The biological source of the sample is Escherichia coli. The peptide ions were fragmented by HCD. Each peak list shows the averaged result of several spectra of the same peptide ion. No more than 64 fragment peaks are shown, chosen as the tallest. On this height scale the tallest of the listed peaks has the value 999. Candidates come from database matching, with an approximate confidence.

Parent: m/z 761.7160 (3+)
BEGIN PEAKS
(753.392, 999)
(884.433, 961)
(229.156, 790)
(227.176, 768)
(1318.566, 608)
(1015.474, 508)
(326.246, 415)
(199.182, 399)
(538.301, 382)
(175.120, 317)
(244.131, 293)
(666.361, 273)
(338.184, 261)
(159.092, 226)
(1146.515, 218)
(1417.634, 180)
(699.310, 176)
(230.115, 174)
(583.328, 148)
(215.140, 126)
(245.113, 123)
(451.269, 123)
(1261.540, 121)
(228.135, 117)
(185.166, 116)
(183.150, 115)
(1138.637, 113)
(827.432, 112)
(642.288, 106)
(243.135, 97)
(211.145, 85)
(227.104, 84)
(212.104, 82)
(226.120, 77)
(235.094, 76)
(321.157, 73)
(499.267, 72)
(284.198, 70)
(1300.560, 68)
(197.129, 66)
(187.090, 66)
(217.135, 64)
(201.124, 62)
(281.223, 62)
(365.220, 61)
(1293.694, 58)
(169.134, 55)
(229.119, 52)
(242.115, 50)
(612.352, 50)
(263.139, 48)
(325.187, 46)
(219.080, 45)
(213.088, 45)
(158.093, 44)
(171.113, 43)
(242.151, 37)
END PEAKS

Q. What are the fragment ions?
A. 175.120 y1 +R | 338.184 y2 +Y | 451.269 y3 +L | 538.301 y4 +S | 666.361 y5 +Q | 753.392 y6 +S | 884.433 y7 +M | 1015.474 y8 +M | 1146.515 y9 +M | 1261.540 y10 +D | 1318.566 y11 +G | 1417.634 y12 +V | 227.176 b2 +IL | 326.246 b3 +V | 158.093 y1-NH3 | 321.157 y2-NH3 | 1300.560 y11-H2O | 199.182 a2 | 171.113 int IG | 201.124 int SL | 219.080 int MS | 242.115 int GPS | 642.288 int PSWVGD | 159.092 Imm-W

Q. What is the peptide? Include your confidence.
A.
  ILVIGPSWVGDMMMSQSLYR	0.99